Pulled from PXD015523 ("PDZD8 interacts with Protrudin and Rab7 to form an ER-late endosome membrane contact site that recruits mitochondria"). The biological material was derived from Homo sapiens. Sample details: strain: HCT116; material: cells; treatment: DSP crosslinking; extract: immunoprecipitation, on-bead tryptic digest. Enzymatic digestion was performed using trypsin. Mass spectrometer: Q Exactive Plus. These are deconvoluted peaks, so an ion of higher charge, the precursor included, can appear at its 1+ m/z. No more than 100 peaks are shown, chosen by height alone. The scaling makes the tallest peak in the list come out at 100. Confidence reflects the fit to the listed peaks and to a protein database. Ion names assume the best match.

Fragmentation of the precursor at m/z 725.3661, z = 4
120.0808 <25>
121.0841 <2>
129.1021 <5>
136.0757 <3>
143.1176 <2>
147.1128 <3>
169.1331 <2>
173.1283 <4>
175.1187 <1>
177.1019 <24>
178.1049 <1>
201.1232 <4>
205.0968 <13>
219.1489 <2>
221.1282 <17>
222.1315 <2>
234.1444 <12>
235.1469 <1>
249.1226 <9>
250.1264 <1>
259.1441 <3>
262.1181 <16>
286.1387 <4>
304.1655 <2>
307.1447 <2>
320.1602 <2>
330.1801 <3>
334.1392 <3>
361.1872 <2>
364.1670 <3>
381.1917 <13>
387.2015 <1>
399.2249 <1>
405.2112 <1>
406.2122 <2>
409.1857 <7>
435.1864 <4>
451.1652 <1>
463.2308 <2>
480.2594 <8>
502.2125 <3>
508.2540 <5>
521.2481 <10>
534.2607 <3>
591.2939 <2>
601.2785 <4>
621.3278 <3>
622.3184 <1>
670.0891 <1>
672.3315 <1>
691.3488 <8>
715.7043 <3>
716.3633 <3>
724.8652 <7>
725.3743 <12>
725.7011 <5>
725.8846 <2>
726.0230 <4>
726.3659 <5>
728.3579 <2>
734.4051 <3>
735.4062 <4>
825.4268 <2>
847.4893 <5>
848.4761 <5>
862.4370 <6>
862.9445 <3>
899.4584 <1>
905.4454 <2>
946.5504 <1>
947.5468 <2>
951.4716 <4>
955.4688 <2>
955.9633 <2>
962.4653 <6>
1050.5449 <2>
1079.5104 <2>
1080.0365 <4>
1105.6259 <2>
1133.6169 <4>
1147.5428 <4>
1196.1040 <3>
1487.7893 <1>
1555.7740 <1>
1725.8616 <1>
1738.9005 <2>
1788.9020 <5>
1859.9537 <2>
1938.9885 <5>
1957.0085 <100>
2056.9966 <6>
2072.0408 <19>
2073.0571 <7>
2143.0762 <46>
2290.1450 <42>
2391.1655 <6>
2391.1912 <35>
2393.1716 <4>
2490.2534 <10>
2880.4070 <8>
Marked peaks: 147.1128 -> y1, 234.1444 -> y2, 591.2939 -> y5, 728.3579 -> y6, 962.4653 -> y8, 1147.5428 -> y10, 1487.7893 -> y13, 1788.9020 -> y16, 1859.9537 -> y17, 1957.0085 -> y18, 2072.0408 -> y19, 691.3488 -> y19 3+, 2143.0762 -> y20, 2290.1450 -> y21, 2391.1912 -> y22, 1196.1040 -> y22 2+, 2490.2534 -> y23, 205.0968 -> b2, 262.1181 -> b3, 409.1857 -> b4, 508.2540 -> b5, 129.1021 -> y1-H2O, 1938.9885 -> y18-H2O, 177.1019 -> a2, 381.1917 -> a4, 480.2594 -> a5, 173.1283 -> VT-CO internal, 201.1232 -> VT internal, 221.1282 -> TF-CO internal, 249.1226 -> TF internal, 304.1655 -> GFV internal, 320.1602 -> TFA internal, 334.1392 -> FAD internal, 405.2112 -> GFVT internal, 435.1864 -> TFAD internal, 120.0808 -> imm F, 121.0841 -> imm F iso1, 178.1049 -> a2 iso1, 222.1315 -> TF-CO internal iso1, 235.1469 -> y2 iso1, 250.1264 -> TF internal iso1, 2073.0571 -> y19 iso1
Call: GFGFVTFADPASVDKVLGQPHHELDSK - 0.99
Explained intensity: 72%
Bond coverage: 17 of 26
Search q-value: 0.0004
Protein: RNA-binding protein Musashi homolog 2 (MSI2, Q96DH6)
Residues: 63-89
Protein's organism: Homo sapiens
Precursor neutral mass: 2897.435 Da
Residues whose order the peaks leave open: G1-F2, S12-D14, K15-L17, G18-Q19, P20-H21, E23-D25